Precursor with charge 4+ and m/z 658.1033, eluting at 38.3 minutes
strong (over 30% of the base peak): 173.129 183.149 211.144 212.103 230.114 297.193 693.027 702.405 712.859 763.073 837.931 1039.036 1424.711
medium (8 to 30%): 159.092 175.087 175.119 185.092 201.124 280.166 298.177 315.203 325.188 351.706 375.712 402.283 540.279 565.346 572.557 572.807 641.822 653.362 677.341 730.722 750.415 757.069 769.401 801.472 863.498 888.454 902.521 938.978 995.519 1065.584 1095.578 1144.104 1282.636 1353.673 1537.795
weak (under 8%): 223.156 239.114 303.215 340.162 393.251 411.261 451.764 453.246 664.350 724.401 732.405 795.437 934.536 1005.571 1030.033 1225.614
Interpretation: AASLPISLTTHIAAGC[Carbamidomethyl]YTVHYVKR
Assignment confidence: 99%
Elemental formula: C118H189N33O33S | Precursor mass error: -0.2 ppm | Bond coverage: 21 of 23 | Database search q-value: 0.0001 | Precursor neutral mass: 2628.384 Da | Residues the ladder does not order: A1-S3
What each peak is: y20+++ 763.073; y18++ 1039.036; internal LP-CO 183.149; b3 230.114; b3-H2O 212.103; y5 702.405; y18+++ 693.027; y12 1424.711; y12++ 712.859; internal SL-CO 173.129; y14++ 837.931; internal LP 211.144; y4 565.346; y16++ 938.978; y13++ 769.401; y10 1282.636; y7 902.521; b4-H2O 325.188; internal SLP 298.177; y1 175.119; y11 1353.673; y15++ 888.454; y6 801.472; y5++ 351.706; y20++ 1144.104; y19+++ 730.722; y11++ 677.341; y19++ 1095.578; y8 1065.584; internal SL 201.124; internal SLP-H2O 280.166; y13 1537.795; y17++ 995.519; y10++ 641.822; y3 402.283; y9 1225.614; internal LTTH 453.246; y2 303.215; y7++ 451.764; internal TTH 340.162; y18-H2O++ 1030.033; internal TH 239.114; internal SLPI 411.261

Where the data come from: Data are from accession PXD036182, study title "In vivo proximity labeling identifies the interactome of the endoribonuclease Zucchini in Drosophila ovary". Taxonomy: Drosophila melanogaster. Experimental condition: material: ovary; genotype: transgenic Zucchini-TurboID; treatment: bait: Zucchini-TurboID; extract: streptavidin-enriched biotinylated peptides. The enzyme used for digestion was trypsin. Mass spectrometer: Orbitrap Eclipse. Fragmentation method: HCD.